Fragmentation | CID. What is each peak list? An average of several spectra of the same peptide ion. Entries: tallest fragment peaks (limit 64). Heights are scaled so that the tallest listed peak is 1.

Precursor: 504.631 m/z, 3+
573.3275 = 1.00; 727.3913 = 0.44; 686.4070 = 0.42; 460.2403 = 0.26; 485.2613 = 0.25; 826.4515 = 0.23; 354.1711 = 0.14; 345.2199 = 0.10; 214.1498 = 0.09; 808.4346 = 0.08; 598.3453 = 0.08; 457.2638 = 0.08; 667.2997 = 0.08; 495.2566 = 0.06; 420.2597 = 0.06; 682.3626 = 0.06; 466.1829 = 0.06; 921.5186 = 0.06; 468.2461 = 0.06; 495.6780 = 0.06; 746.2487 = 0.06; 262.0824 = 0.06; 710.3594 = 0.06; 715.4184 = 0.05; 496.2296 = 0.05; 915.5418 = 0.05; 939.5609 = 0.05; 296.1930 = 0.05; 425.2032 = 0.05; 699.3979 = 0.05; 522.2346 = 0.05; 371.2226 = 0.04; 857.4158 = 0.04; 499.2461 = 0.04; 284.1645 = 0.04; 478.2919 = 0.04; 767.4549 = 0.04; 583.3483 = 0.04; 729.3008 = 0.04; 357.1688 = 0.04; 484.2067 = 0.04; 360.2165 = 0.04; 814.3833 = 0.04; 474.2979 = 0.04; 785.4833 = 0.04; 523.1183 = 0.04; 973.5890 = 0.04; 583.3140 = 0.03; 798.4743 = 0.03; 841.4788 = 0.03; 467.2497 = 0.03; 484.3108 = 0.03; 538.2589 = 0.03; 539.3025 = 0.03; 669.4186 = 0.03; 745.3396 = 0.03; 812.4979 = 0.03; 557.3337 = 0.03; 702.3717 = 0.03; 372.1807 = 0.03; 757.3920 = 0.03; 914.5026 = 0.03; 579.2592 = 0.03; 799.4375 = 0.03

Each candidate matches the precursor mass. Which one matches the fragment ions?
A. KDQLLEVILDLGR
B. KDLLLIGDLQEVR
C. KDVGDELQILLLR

A, that is, KDQLLEVILDLGR. b and y ions matched: 11 for A, 0 for B and 1 for C.

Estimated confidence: secure, 99%
Peak annotations: y3 at 345.2199 | b3-H2O at 354.1711 | internal DQL at 357.1688 | b3 at 372.1807 | a4 at 457.2638 | y4 at 460.2403 | b4-H2O at 467.2497 | b4-NH3 at 468.2461 | b4 at 485.2613 | y5 at 573.3275 | b5 at 598.3453 | y6 at 686.4070 | a6 at 699.3979 | b6-NH3 at 710.3594 | b6 at 727.3913 | y7-H2O at 767.4549 | y7 at 785.4833 | b7-H2O at 808.4346 | b7 at 826.4515 | y8 at 914.5026 | b8-H2O at 921.5186